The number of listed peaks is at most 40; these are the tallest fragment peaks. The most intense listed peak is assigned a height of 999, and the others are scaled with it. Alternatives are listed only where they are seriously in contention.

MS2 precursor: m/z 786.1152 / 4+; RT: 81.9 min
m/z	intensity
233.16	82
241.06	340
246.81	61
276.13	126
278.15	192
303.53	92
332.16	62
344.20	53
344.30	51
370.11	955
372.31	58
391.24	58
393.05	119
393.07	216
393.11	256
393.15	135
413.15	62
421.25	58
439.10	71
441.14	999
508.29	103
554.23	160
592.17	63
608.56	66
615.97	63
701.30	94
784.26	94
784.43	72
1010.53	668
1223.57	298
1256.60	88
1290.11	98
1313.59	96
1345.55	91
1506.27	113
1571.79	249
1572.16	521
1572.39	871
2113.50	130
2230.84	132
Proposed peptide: C[Pyro-carbamidomethyl]PEALFQPSFLGMEASGIHETTYNSIMK - low
Observed mass: 3140.432 Da
Fragment ions: 241.06 is b2, 278.15 is y2, 332.16 is int PSF, 370.11 is b3, 391.24 is y3, 413.15 is a4, 441.14 is b4, 554.23 is b5, 701.30 is b6, 1223.57 is y10, 1313.59 is b12-NH3

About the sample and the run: The sample derives from Schistosoma mansoni. Proteolysis was carried out with trypsin.